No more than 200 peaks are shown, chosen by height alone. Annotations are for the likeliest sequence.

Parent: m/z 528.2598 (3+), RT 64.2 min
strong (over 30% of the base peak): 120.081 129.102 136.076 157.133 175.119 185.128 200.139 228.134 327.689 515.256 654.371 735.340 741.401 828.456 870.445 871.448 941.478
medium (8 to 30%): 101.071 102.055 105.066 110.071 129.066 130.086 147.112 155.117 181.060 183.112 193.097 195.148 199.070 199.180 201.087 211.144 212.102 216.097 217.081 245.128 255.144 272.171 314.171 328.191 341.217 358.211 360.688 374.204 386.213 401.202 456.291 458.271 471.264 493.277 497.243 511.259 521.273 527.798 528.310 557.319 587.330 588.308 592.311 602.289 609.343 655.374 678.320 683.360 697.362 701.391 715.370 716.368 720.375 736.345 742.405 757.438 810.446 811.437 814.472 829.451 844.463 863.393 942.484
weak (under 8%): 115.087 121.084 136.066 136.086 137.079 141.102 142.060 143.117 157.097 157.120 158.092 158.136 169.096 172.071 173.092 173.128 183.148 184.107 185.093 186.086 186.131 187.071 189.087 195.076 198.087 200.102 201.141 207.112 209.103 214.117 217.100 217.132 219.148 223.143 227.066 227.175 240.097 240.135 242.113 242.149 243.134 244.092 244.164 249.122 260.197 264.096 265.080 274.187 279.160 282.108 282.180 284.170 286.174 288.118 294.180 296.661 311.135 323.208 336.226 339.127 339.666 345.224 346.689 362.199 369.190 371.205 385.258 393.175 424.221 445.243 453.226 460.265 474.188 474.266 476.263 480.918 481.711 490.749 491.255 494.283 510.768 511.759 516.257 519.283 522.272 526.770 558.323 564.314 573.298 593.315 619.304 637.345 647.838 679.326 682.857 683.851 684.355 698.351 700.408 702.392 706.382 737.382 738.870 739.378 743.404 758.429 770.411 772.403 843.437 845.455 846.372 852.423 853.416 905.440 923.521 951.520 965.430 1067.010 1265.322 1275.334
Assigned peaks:
- 175.119: y1 +R
- 272.171: y2 +P
- 386.213: y3 +N
- 515.256: y4 +E
- 678.320: y5 +Y
- 339.666: y5²⁺
- 735.340: y6 +G
- 863.393: y7 +Q
- 245.128: b2 +FP
- 358.211: b3 +I
- 521.273: b4 +Y
- 592.311: b5 +A
- 720.375: b6 +Q
- 158.092: y1-NH3
- 255.144: y2-NH3
- 369.190: y3-NH3
- 497.243: y4-H2O
- 846.372: y7-NH3
- 217.132: a2
- 493.277: a4
- 564.314: a5
- 374.204: int(PIY)
- 445.243: int(PIYA)
- 573.298: int(PIYAQ)
- 101.071: imm(Q)
- 102.055: imm(E)
- 120.081: imm(F)
- 136.076: imm(Y)
- 121.084: imm(F) M+1
- 137.079: imm(Y) M+1
- 494.283: a4 M+1
- 516.257: y4 M+1
- 522.272: b4 M+1
- 593.315: b5 M+1
- 679.326: y5 M+1
- 736.345: y6 M+1
Best match: FPIYAQQGYENPR
How sure: 99%
Modifications: none; Calculated mass: 1581.7576 Da; Matched intensity: 23%; Cleavages seen: 11 of 12; Taxon: Marchantia polymorpha; Precursor neutral mass: 1581.758 Da; Order not fixed by the main ion series: F1-P2

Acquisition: Organism of origin: Marchantia polymorpha. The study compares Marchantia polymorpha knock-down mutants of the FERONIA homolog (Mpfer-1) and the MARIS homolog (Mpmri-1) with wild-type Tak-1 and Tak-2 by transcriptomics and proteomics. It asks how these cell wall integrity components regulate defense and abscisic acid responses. Conditions of this sample: run type: fraction series; material: thallus with rhizoids; pooled conditions: Tak-1, Tak-2, Mpfer-1, Mpmri-1; extract: strong cation exchange fractionation; fraction: SCX fraction 8. The proteins underwent trypsin digestion. Spectra were recorded on Q Exactive Plus using HCD fragmentation.